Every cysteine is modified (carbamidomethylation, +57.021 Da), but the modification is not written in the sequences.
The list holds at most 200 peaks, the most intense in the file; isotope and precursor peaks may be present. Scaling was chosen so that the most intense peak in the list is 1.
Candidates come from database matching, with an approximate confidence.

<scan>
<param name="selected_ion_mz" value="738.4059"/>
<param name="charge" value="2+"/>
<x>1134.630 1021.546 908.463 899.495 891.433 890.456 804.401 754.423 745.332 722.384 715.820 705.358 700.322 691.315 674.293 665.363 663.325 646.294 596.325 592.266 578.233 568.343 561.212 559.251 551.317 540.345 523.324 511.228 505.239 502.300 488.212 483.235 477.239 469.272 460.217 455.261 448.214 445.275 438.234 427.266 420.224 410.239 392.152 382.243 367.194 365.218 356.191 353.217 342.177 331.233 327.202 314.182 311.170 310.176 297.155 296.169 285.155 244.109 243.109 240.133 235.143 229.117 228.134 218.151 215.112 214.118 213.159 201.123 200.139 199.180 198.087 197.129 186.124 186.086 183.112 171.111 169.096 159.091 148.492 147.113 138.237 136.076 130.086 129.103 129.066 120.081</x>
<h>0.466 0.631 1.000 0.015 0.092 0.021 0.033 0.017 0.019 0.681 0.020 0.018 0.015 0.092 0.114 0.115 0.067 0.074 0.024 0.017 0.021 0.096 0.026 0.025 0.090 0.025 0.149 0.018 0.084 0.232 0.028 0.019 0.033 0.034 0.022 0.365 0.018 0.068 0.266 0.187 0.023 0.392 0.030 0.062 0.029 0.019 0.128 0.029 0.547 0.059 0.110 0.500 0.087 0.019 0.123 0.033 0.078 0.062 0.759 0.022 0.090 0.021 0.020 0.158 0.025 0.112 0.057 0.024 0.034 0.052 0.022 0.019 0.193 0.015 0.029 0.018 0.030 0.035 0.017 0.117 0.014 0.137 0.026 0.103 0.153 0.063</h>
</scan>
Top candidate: GANVLIWGYGNIAK
Assignment confidence: 99%
Mods: none; Chemical formula: C69H106N18O18; Error: +2.7 ppm; Explained intensity: 77%; Cleavages seen: 12 of 13; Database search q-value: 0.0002; Source protein: D-isomer specific 2-hydroxyacid dehydrogenase NAD-binding domain-containing protein (BJF96_g5813, A0A2J8D4G8); Residues: 146-159
Fragment annotation:
147.113 y1
218.151 y2
331.233 y3
445.275 y4
502.300 y5
665.363 y6
722.384 y7
908.463 y8
1021.546 y9
1134.630 y10
129.066 b2
243.109 b3
342.177 b4
455.261 b5
568.343 b6
754.423 b7
129.103 y1-H2O
130.086 y1-NH3
200.139 y2-H2O
201.123 y2-NH3
427.266 y4-H2O
705.358 y7-NH3
891.433 y8-NH3
438.234 b5-NH3
551.317 b6-NH3
215.112 a3
314.182 a4
186.086 internal-AN
186.124 internal-NV-CO
213.159 internal-VL
214.118 internal-NV
228.134 internal-NI
244.109 internal-WG
285.155 internal-ANV
327.202 internal-NVL
356.191 internal-GNIA
136.076 imm. Y
159.091 imm. W

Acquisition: Sample origin: Verticillium dahliae JR2. Mycelia grown 2 days in simulated xylem medium in light; GFP-trap pull-down; chloroform-methanol extraction; trypsin digestion with RapiGest; StageTip cleanup; LC-MS/MS on Q Exactive HF (HCD); MaxQuant/Perseus label-free analysis. Sample details: strain: JR2; material: mycelium; medium: simulated xylem medium; time: 2 days; extract: GFP pull-down eluate. Digestion protease: trypsin. What were the spectra measured on? Q Exactive HF. Multiply charged fragments may be listed at their singly charged m/z, since the data were charge-deconvoluted.